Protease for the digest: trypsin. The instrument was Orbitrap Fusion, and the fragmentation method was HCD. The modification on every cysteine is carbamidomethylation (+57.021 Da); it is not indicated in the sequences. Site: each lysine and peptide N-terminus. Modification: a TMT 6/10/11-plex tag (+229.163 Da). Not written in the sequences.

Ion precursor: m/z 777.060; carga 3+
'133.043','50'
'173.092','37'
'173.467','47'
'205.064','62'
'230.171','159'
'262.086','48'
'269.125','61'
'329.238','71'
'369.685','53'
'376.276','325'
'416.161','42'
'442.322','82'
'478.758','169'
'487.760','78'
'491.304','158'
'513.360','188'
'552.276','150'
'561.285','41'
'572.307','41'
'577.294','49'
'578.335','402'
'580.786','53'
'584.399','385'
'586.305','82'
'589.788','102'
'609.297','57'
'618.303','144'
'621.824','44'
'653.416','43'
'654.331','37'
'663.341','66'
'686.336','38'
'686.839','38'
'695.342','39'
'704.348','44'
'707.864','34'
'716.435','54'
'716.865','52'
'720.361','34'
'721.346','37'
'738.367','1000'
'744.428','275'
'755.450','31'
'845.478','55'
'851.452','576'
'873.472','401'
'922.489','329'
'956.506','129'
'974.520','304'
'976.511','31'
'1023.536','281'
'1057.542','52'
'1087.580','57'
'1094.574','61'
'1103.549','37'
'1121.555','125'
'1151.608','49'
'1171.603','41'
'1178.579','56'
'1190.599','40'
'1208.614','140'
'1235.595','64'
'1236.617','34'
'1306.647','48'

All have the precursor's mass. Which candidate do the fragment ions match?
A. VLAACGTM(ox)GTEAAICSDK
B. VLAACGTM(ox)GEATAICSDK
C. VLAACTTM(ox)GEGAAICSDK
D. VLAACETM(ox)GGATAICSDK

Candidate D, VLAACETM(ox)GGATAICSDK. Matched ions (b and y): 12 for A, 16 for B, 14 for C and 21 for D.

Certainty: 99%
Explained peaks: y1 376.276 | y2 491.304 | y3 578.335 | y4 738.367 | y4++ 369.685 | y5 851.452 | y6 922.489 | y7 1023.536 | y8 1094.574 | y10 1208.614 | b1 329.238 | b2 442.322 | b3 513.360 | b4 584.399 | b5 744.428 | b6 873.472 | b7 974.520 | b8 1121.555 | b9 1178.579 | b10 1235.595 | b11 1306.647 | y4-H2O 720.361 | y4-NH3 721.346 | y10-H2O 1190.599 | b7-H2O 956.506 | b8-H2O 1103.549 | b10-CH4SO 1171.603 | a5 716.435 | a6 845.478 | AT internal 173.092 | M(ox)G internal 205.064 | M(ox)GG internal 262.086 | immonium C(cam) 133.043 | tag ion 230.171